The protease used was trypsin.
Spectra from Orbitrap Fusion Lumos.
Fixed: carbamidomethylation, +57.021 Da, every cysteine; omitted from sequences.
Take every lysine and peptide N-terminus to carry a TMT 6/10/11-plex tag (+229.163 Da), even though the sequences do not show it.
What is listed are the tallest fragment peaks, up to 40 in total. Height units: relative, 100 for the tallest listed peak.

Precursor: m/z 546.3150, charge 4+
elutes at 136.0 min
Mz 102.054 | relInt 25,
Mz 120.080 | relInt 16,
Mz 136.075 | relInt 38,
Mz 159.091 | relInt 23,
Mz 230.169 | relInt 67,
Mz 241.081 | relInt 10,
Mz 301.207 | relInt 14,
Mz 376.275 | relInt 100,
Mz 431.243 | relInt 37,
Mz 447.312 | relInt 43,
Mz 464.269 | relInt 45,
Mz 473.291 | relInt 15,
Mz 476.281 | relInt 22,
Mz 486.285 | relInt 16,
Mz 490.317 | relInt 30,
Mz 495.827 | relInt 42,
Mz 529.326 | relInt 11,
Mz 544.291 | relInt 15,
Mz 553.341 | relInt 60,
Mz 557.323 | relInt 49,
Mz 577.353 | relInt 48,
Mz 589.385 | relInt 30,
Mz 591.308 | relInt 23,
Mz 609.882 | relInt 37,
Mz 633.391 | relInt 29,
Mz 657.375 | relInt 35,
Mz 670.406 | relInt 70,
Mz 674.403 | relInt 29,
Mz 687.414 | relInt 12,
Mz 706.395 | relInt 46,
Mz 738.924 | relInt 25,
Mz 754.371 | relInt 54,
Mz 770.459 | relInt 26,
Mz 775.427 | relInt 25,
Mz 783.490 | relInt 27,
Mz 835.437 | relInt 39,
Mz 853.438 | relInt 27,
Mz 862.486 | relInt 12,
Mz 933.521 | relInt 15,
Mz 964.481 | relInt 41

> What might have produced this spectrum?
1. AYLEEELDKWAK 99%

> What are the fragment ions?
ion	m/z
y1	376.275
y2	447.312
y3	633.391
y4^2	495.827
y5^2	553.341
y6^2	609.882
y7^2	674.403
y8^2	738.924
b1	301.207
b2	464.269
b3	577.353
b4	706.395
b5	835.437
b6	964.481
b9^2	775.427
int(DK)	473.291
imm(E)	102.054
imm(Y)	136.075
imm(W)	159.091
intact tag	230.169

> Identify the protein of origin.
Kynureninase (KYNU, A0ABI7Z8V6), residues 85 to 96.

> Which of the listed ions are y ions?
y1, y2, y3, y4, y5, y6, y7 and y8.

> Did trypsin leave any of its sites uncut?
It contains 1, located after K9.

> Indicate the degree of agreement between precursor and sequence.
A theoretical m/z of 546.3145 puts the error at +0.9 ppm.